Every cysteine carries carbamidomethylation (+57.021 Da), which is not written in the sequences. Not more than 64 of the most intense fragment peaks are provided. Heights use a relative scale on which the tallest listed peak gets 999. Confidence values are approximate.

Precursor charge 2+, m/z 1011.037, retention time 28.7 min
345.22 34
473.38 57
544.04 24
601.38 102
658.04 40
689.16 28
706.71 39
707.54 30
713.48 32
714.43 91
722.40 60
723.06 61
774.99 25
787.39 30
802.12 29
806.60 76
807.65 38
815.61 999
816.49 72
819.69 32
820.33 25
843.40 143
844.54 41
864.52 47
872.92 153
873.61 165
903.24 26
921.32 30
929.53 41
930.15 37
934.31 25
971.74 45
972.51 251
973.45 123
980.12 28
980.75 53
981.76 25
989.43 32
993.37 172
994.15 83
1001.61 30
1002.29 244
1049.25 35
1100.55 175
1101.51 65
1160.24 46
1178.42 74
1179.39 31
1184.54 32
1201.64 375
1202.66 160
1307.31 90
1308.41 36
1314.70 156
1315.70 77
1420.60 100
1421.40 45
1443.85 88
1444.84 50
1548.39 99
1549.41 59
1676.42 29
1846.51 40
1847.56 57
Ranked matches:
1) YLDGEEITKEELKQGIR	99%
Molecular formula: C88H145N23O31
Monoisotopic mass: 2020.0477 Da
Matched intensity: 64%
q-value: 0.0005
From protein: Elongation factor G (fusA, A0A2T5IP98)
Organism: Trichococcus patagoniensis
Neutral mass: 2020.059 Da
Fragment annotation:
345.22	y3
601.38	y5 or y10(2+)
658.04	y11(2+)
689.16	b6-H2O
714.43	y6
722.40	y12(2+)
815.61	y14(2+)
820.33	b7
843.40	y7
844.54	y7 isotope
872.92	y15(2+)
903.24	b8-H2O
921.32	b8
929.53	y16(2+)
972.51	y8
973.45	y8 isotope
1100.55	y9
1101.51	y9 isotope
1178.42	b10
1179.39	b10 isotope
1184.54	y10-NH3
1201.64	y10
1202.66	y10 isotope
1314.70	y11
1315.70	y11 isotope
1420.60	b12
1421.40	b12 isotope
1443.85	y12
1444.84	y12 isotope

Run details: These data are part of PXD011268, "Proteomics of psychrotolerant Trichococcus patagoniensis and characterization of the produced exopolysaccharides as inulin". Taxon: Trichococcus patagoniensis. Experimental condition: strain: DSM 18806T; material: cells; treatment: growth at 30 °C; extract: French press lysate, in-gel tryptic digest; fraction: gel slice a. Protein cleavage by trypsin. Recorded with CID fragmentation (instrument: LTQ Orbitrap). Fragment m/z values are accurate only to about 0.5.